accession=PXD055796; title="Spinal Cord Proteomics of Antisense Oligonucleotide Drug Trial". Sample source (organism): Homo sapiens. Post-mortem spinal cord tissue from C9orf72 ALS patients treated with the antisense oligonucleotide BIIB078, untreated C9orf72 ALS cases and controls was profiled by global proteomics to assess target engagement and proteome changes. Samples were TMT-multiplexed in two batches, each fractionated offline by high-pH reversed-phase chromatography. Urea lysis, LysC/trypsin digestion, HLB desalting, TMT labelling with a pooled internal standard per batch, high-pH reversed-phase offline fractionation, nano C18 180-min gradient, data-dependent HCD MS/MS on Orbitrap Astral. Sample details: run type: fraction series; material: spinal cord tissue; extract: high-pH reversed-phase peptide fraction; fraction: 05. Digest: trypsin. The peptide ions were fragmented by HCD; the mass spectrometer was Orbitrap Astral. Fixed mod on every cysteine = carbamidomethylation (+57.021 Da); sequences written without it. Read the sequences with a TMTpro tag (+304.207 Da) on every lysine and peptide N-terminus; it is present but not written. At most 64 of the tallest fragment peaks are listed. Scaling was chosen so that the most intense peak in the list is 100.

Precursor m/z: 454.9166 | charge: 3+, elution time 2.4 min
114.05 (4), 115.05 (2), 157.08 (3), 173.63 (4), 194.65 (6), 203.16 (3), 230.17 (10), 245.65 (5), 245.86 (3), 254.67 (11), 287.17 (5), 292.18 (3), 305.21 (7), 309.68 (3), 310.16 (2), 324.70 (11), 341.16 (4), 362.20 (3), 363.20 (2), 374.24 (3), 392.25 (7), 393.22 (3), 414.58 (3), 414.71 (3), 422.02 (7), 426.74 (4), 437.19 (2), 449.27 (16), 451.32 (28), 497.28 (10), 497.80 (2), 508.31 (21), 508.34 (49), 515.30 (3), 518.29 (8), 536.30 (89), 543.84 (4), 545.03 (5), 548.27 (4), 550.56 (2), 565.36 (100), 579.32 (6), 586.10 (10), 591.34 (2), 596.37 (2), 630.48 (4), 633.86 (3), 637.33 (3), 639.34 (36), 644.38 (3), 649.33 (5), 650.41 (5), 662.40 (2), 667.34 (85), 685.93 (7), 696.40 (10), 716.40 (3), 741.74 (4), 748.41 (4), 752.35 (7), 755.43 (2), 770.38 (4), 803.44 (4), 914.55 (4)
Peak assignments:
115.05: GG internal
254.67: y2^2
305.21: cleaved tag
392.25: b1
449.27: b2
451.32: y1
508.31: a3
508.34: y2
518.29: b3-H2O
536.30: b3
565.36: y3
639.34: a4
649.33: b4-H2O
667.34: b4
696.40: y4
Assignment: SGSMMGGK
Match confidence: 0.99
Other possibilities: none
Mods: only the fixed ones | Calculated mass: 1361.7292 Da | Error: -0.9 ppm | Intensity explained: 70% | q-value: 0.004 | Organism: Homo sapiens | Observed mass: 1361.728 Da | Specificity: one end was not made by the enzyme